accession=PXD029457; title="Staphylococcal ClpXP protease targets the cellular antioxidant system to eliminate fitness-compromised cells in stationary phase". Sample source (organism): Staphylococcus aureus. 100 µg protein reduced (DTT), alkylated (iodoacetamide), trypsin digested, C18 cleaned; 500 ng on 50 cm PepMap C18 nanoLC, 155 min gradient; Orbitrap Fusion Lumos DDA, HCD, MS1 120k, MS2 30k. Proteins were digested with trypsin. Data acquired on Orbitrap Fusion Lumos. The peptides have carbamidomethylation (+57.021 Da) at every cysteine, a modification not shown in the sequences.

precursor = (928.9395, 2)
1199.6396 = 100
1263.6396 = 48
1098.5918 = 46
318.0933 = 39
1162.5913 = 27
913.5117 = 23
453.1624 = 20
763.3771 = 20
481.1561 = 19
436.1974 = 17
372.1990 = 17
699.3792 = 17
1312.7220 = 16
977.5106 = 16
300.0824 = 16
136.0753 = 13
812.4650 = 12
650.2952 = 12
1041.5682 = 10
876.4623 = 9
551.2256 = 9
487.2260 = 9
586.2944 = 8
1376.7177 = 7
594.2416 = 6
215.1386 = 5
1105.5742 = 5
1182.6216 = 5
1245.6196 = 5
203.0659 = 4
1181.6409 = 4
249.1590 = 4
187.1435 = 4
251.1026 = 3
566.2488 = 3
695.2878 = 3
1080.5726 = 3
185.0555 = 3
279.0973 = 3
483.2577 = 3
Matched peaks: 436.1974 is y4+, 551.2256 is y5+ +D, 650.2952 is y6+ +V, 763.3771 is y7+ +I, 876.4623 is y8+ +I, 977.5106 is y9+ +T, 1105.5742 is y10+ +Q, 1162.5913 is y11+ +G, 1263.6396 is y12+ +T, 1376.7177 is y13+ +I, 203.0659 is b2+ +DS, 318.0933 is b3+ +D, 481.1561 is b4+ +Y, 594.2416 is b5+ +I, 695.2878 is b6+ +T, 372.1990 is y4-CH4SO+, 487.2260 is y5-CH4SO+, 586.2944 is y6-CH4SO+, 699.3792 is y7-CH4SO+, 812.4650 is y8-CH4SO+, 913.5117 is y9-CH4SO+, 1041.5682 is y10-CH4SO+, 1098.5918 is y11-CH4SO+, 1199.6396 is y12-CH4SO+, 1245.6196 is y12-H2O+, 1312.7220 is y13-CH4SO+, 185.0555 is b2-H2O+, 300.0824 is b3-H2O+, 453.1624 is a4+, 566.2488 is a5+, 187.1435 is internal IT-CO, 215.1386 is internal IT, 251.1026 is internal DY-CO, 279.0973 is internal DY, 136.0753 is imm(Y)
Potential peptides:
1) DSDYITGQTIIVDGGM(+15.99)R (confidence 0.99)
Modifications: oxidation on M16 | Monoisotopic mass: 1855.8622 Da | Precursor error: +1.2 ppm | Share of listed intensity explained: 97% | Backbone bonds with an ion: 12 of 16 | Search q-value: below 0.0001 | Organism: Staphylococcus aureus | Measured neutral mass: 1855.864 Da